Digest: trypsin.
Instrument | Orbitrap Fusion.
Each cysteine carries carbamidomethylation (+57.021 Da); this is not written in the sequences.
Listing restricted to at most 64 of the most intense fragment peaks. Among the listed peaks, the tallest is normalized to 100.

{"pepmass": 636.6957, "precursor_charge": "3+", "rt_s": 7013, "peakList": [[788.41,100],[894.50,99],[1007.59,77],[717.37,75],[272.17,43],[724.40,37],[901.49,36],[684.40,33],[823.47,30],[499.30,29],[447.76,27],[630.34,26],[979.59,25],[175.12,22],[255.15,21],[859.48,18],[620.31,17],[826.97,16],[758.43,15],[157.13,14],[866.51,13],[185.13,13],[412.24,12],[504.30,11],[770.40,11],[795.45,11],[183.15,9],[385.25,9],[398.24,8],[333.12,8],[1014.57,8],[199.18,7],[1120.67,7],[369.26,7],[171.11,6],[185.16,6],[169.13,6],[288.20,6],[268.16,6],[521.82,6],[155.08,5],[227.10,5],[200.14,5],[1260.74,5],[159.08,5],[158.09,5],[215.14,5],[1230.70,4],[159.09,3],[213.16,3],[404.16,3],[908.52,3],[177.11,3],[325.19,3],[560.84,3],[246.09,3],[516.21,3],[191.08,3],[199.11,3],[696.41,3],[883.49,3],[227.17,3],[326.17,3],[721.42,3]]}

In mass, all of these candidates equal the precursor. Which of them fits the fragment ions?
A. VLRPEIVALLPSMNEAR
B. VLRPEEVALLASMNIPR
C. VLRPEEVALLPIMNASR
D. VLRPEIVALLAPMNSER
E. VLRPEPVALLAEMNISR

It's B: VLRPEEVALLASMNIPR. Matched b and y ions: 3 for A, 20 for B, 15 for C, 3 for D and 4 for E.

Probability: 0.95
Annotated peaks:
175.12	y1+
272.17	y2+
385.25	y3+
499.30	y4+
630.34	y5+
717.37	y6+
788.41	y7+
901.49	y8+
1014.57	y9+
213.16	b2+
369.26	b3+
724.40	b6+
823.47	b7+
412.24	b7++
894.50	b8+
447.76	b8++
1007.59	b9+
504.30	b9++
1120.67	b10+
560.84	b10++
158.09	y1-NH3+
255.15	y2-NH3+
770.40	y7-H2O+
883.49	y8-H2O+
1260.74	b12-H2O+
185.16	a2+
696.41	a6+
866.51	a8+
979.59	a9+
157.13	int AL-CO
159.08	int AS
171.11	int VA
185.13	int AL
199.11	int PE-CO
199.18	int LL-CO
227.10	int PE
227.17	int LL
246.09	int MN
325.19	int NIP
333.12	int SMN
404.16	int ASMN